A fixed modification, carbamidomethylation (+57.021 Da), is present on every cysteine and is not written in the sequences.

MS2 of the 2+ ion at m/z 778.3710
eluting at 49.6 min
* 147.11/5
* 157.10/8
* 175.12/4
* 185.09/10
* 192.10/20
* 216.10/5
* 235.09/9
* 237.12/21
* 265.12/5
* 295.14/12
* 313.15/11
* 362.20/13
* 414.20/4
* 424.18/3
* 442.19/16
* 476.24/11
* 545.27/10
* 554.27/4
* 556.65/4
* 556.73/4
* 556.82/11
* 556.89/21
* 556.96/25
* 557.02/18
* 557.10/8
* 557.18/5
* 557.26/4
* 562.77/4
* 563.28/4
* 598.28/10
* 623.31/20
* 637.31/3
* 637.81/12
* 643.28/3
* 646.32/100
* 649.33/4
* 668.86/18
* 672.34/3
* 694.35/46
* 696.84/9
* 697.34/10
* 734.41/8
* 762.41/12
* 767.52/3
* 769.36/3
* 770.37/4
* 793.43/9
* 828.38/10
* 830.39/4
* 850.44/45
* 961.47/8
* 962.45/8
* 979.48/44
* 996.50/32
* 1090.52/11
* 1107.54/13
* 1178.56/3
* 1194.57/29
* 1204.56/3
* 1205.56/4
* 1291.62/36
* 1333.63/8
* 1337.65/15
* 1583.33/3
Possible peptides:
1. YTPSQQ(+0.98)GVAFNSGAK 99%
PTMs: deamidation on Q6
Explained intensity: 66%
Protein's organism: Homo sapiens
Neutral mass: 1554.727 Da
Assigned peaks: y1 at 147.11; y4 at 362.20; y5 at 476.24; y6 at 623.31; y7 at 694.35; y8 at 793.43; y9 at 850.44; y10 at 979.48; y11 at 1107.54; y11++ at 554.27; y12 at 1194.57; y13 at 1291.62; y13++ at 646.32; y14++ at 696.84; b2 at 265.12; y10-H2O at 961.47; y10-NH3 at 962.45; y11-NH3 at 1090.52; y11-H2O++ at 545.27; y13-H2O++ at 637.31; y13-NH3++ at 637.81; a2 at 237.12; prec-H2O++ at 769.36; int(GV) at 157.10; int(PS) at 185.09; int(SQ) at 216.10; int(PSQ-H2O) at 295.14; int(PSQ) at 313.15; int(TPSQ) at 414.20; int(PSQQ(+0.98)) at 442.19; int(PSQQ(+0.98)GV) at 598.28; y14++ M+1 at 697.34

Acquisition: The analysed material came from Homo sapiens. Sample details: strain: NB4; material: cells; medium: RPMI-1640; method: label-free nanoLC-MS/MS, Q Exactive, Top10 HCD. Cleavage enzyme: trypsin. Acquired with HCD fragmentation.